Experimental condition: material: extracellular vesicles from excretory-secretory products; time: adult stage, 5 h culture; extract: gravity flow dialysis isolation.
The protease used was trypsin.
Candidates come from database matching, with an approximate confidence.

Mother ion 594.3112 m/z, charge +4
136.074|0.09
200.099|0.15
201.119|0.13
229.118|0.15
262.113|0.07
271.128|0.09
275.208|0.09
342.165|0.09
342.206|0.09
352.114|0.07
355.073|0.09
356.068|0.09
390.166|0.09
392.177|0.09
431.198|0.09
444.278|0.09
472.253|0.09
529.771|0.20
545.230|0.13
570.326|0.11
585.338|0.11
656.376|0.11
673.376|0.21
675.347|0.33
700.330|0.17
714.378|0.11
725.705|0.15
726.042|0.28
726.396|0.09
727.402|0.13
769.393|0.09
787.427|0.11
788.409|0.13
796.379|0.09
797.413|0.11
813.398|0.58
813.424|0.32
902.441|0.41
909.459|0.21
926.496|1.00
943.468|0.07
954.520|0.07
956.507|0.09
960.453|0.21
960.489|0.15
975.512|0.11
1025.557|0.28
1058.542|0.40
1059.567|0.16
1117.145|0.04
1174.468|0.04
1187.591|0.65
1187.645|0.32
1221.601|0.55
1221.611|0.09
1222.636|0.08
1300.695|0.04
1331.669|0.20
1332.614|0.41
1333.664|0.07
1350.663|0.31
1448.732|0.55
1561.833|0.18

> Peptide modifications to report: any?
No.

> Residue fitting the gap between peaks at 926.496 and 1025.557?
The gap equals 99.061 and corresponds to valine (V), which has a residue mass of 99.068.

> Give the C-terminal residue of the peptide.
Lysine [K].

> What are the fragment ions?
136.074 [imm. Y], 200.099 [b2], 229.118 [int DL], 275.208 [y2], 444.278 [y4-NH3], 529.771 [y10^2], 673.376 [y6], 675.347 [y12^2], 700.330 [b7], 725.705 [y20^3], 726.042 [y20^3 M+1], 787.427 [y7], 796.379 [b8-NH3], 813.398 [b8], 902.441 [y8], 909.459 [b9-NH3], 926.496 [b9], 1025.557 [b10], 1058.542 [y10], 1221.611 [y11], 1331.669 [y12-H2O], 1332.614 [y12-NH3], 1448.732 [y13], 1561.833 [y14]

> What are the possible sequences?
{"AQAAKDDLLVQYGVDNPDSVKK": "99%"}

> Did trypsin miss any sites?
No cut occurred after K5 and K21, so the count is 2.

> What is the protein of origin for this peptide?
Retinol dehydrogenase 12 (D915_007734, A0A4E0RYM6), residues 71 to 92.